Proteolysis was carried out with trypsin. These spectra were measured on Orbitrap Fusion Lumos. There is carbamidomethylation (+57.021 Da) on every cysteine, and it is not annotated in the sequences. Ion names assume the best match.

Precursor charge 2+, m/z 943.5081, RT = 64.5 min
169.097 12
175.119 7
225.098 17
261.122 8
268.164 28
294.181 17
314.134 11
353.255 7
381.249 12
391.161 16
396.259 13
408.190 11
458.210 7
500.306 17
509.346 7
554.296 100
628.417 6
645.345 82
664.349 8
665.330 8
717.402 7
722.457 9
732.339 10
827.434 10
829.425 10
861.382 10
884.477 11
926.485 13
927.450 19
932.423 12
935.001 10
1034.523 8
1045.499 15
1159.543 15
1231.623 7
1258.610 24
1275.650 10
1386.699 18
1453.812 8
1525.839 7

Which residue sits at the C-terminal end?
That is threonine (T).

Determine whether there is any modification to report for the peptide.
No, none to report.

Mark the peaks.
500.31 y5 | 1453.81 y15 | 225.10 b2 +HS | 732.34 b7 | 861.38 b8 +E | 932.42 b9 +A | 1045.50 b10 +L | 1159.54 b12 +GG | 1258.61 b13 +V | 1386.70 b14 +K | 827.43 b17++ +PAV | 935.00 parent-NH3++ | 268.16 internal-PAV | 381.25 internal-PAVL | 396.26 internal-VKPA

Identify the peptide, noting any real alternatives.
{"HSHAGELEALGGVKPAVLT": "confident, 99%"}

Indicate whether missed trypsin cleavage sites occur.
None were missed.